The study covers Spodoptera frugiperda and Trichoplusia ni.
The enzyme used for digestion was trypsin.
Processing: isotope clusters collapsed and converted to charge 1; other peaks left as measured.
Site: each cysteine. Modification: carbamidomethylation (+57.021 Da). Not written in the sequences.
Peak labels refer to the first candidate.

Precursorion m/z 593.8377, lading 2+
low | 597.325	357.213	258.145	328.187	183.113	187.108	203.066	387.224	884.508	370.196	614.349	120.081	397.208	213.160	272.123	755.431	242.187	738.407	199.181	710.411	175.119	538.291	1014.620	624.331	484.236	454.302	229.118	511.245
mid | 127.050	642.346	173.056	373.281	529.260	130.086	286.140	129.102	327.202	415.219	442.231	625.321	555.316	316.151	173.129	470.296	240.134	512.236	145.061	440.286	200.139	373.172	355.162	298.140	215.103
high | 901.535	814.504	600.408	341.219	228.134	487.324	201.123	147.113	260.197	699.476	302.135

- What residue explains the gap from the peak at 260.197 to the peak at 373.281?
  Spacing 113.084 -> leucine or isoleucine (L/I), residue mass 113.084.

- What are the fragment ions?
  129.102 [y1-H2O]; 130.086 [y1-NH3]; 145.061 [a2]; 147.113 [y1]; 173.056 [b2]; 173.129 [int(IS-CO)]; 183.113 [int(IS-H2O)]; 187.108 [int(DV-CO)]; 200.139 [int(LN-CO)]; 201.123 [int(IS)]; 203.066 [int(SD)]; 213.160 [int(VL)]; 215.103 [int(DV)]; 228.134 [int(LN)]; 229.118 [int(DI)]; 242.187 [y2-H2O]; 258.145 [a3]; 260.197 [y2]; 286.140 [b3]; 298.140 [int(DIS-H2O)]; 302.135 [int(SDV)]; 316.151 [int(DIS)]; 327.202 [int(VLN)]; 328.187 [int(DVL)]; 341.219 [int(LNL)]; 355.162 [b4-H2O]; 373.172 [b4]; 373.281 [y3]; 415.219 [int(ISDV)]; 440.286 [int(VLNL)]; 442.231 [int(DVLN)]; 454.302 [int(LNLL)]; 470.296 [y4-NH3]; 487.324 [y4]; 600.408 [y5]; 699.476 [y6]; 814.504 [y7]; 884.508 [y8-NH3]; 901.535 [y8]; 1014.620 [y9]

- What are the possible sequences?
  GDISDVLNLLK (99%)

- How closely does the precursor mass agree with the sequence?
  Referenced to the computed m/z of 593.8375, the error is +0.3 ppm.

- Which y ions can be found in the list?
  y1, y2, y3, y4, y5, y6, y7, y8 and y9.

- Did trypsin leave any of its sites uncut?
  Missed sites: 0.